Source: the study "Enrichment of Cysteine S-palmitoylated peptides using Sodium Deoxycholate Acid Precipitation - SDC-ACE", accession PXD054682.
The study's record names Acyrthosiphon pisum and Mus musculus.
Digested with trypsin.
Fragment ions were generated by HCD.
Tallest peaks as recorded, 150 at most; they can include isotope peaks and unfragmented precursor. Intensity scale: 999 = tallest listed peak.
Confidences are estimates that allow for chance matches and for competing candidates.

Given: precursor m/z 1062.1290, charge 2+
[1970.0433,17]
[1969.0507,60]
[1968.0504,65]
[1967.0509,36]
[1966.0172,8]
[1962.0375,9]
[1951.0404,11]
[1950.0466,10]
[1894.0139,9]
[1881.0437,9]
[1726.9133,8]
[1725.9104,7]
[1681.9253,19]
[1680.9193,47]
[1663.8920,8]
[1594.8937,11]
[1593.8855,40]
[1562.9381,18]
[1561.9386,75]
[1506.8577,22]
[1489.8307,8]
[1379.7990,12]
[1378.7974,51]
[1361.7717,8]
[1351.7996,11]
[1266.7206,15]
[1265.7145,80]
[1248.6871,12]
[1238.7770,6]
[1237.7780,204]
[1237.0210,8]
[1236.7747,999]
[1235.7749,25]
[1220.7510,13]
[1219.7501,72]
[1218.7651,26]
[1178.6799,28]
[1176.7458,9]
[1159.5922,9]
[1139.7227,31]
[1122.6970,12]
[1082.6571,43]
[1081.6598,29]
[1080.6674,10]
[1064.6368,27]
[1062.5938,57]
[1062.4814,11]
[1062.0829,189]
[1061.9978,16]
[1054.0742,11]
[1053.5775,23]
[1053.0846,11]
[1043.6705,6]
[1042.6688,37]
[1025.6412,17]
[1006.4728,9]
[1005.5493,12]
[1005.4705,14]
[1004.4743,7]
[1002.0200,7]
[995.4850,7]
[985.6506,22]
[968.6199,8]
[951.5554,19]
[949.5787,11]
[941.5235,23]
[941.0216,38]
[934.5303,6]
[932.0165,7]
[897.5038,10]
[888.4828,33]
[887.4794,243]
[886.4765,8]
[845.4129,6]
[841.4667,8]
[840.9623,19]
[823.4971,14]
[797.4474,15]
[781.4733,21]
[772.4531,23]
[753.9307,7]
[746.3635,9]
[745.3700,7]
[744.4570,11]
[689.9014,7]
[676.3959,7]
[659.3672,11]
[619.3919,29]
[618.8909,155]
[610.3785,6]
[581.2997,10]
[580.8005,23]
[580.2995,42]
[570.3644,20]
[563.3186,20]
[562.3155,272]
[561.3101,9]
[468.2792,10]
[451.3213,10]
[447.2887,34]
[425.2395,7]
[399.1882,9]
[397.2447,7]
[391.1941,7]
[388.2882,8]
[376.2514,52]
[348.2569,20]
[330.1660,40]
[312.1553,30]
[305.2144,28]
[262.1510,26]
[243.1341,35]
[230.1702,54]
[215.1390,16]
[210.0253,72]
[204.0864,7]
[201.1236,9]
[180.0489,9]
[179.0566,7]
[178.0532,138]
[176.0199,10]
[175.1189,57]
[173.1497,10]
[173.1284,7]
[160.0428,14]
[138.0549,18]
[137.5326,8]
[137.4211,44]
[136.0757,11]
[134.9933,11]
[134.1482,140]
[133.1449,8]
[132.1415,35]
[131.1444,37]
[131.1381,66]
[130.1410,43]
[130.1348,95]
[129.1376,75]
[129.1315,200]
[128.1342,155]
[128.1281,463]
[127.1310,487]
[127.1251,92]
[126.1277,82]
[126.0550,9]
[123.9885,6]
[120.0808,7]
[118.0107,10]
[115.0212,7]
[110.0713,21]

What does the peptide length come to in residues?
The peptide is 15 residues long.

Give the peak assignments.
175.12 [y1]; 985.65 [y6]; 1042.67 [y7]; 1139.72 [y8]; 570.36 [y8++]; 1236.77 [y9]; 618.89 [y9++]; 1351.80 [y10]; 1561.94 [y12]; 781.47 [y12++]; 376.25 [b1]; 447.29 [b2]; 562.32 [b3]; 659.37 [b4]; 772.45 [b5]; 887.48 [b6]; 968.62 [y6-NH3]; 1025.64 [y7-NH3]; 1122.70 [y8-NH3]; 1219.75 [y9-NH3]; 610.38 [y9-NH3++]; 348.26 [a1]; 744.46 [a5]; 305.21 [whole tag]; 126.13 [tag reporter]; 127.13 [tag reporter]; 127.13 [tag reporter]; 128.13 [tag reporter]; 128.13 [tag reporter]; 129.13 [tag reporter]; 129.14 [tag reporter]; 130.13 [tag reporter]; 130.14 [tag reporter]; 131.14 [tag reporter]; 131.14 [tag reporter]; 132.14 [tag reporter]; 133.14 [tag reporter]; 134.15 [tag reporter]; 563.32 [b3 isotope]; 619.39 [y9++ isotope]; 888.48 [b6 isotope]; 1043.67 [y7 isotope]; 1220.75 [y9-NH3 isotope]; 1237.78 [y9 isotope]; 1238.78 [y9 2nd isotope]; 1562.94 [y12 isotope]

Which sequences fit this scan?
1. (+304.21)-AADPIDPPGPPAK(+304.21)IR (99%)

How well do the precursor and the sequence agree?
That is an error of +1.8 ppm, since the calculated m/z is 1062.1271.

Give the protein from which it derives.
Titin (Ttn, A2ASS6, Mus musculus), residues 28949 to 28963.

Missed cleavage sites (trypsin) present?
1: after K13.

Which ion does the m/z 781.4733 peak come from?
m/z 781.4733, ion y12++, the last 12 residues (PIDPPGPPAKIR), charge 2+.